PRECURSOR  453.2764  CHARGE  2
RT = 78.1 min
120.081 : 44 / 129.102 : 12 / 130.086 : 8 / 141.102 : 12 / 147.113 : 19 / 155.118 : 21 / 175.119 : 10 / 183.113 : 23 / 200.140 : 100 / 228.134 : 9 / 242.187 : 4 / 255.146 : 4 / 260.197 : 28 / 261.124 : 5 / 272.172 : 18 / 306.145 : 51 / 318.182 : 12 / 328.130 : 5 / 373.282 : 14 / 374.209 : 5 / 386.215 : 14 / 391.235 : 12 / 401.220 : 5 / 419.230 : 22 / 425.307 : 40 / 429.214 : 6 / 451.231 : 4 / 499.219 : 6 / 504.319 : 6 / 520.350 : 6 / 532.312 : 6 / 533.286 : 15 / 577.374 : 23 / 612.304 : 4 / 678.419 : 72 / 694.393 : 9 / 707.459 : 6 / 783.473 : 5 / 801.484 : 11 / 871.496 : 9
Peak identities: imm(F) (120.081) | y1-H2O (129.102) | y1-NH3 (130.086) | y1 (147.113) | a2 (200.140) | b2 (228.134) | y2-H2O (242.187) | y2 (260.197) | int(TGF) (306.145) | int(GFL) (318.182) | y3 (373.282) | int(ITGF) (419.230) | y4 (520.350) | y5 (577.374) | y6 (678.419)
ID: NITGFLLK
Confidence: 99%
Next best: nothing close
Modified residues: none | Chemical formula: C43H72N10O11 | Cleavages seen: 6 of 7 | Precursor neutral mass: 904.538 Da

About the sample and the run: Recorded for this sample: organism: Cuerna striata; material: spermatostyles (pooled from several males); extract: SDS-PAGE gel slice, in-gel tryptic digest; fraction: gel slice 3. Digest: trypsin. Spectrometer: Orbitrap Fusion Lumos.